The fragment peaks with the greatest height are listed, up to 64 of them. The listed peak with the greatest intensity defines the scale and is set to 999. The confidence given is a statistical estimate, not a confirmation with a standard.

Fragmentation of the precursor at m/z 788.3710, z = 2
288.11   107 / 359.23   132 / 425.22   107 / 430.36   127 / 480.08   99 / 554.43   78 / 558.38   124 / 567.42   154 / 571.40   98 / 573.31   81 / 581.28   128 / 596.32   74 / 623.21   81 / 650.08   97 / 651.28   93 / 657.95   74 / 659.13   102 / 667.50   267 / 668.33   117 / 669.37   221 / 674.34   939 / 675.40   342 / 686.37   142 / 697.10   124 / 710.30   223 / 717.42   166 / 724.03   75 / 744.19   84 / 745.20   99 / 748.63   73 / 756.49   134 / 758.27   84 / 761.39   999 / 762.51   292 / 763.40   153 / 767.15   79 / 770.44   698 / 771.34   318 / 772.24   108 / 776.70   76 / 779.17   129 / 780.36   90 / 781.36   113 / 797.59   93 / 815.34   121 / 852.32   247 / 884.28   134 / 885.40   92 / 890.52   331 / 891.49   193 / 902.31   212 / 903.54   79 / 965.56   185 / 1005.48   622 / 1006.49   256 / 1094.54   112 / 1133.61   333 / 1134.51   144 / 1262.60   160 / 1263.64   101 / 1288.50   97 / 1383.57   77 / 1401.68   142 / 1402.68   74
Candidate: ELAEQDESPM(ox)AALR (high, 99%)
Modifications: oxidation on M10 | Share of listed intensity explained: 59% | Cleavages seen: 12 of 13 | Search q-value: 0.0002
Matched peaks:
  288.11 y2+
  359.23 y3+
  425.22 b4-H2O+
  430.36 y4+
  554.43 b5-NH3+
  567.42 y10++
  571.40 b5+
  667.50 y12++
  669.37 b6-NH3+
  674.34 y6+
  675.40 y6+ 13C
  686.37 b6+
  724.03 y13++
  761.39 y7+
  762.51 y7+ 13C
  815.34 b7+
  890.52 y8+
  891.49 y8+ 13C
  902.31 b8+
  1005.48 y9+
  1006.49 y9+ 13C
  1133.61 y10+
  1134.51 y10+ 13C
  1262.60 y11+
  1263.64 y11+ 13C
  1288.50 b12+
  1383.57 b13-H2O+
  1401.68 b13+
  1402.68 b13+ 13C

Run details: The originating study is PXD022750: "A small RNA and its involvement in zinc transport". The analysed material came from Haloferax volcanii. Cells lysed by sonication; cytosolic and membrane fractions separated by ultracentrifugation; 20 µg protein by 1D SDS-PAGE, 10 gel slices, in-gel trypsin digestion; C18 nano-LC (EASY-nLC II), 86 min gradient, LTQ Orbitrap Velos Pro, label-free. Conditions of this sample: strain: H66; genotype: wild type; material: cells; extract: cytosolic fraction; medium: Hv-Ca medium with uracil; time: exponential phase (OD650 0.6-0.74). Proteins were subjected to digestion with trypsin. Instrument used: LTQ Orbitrap Velos. Fragmentation used: CID. Fragment tolerance: 0.5 m/z.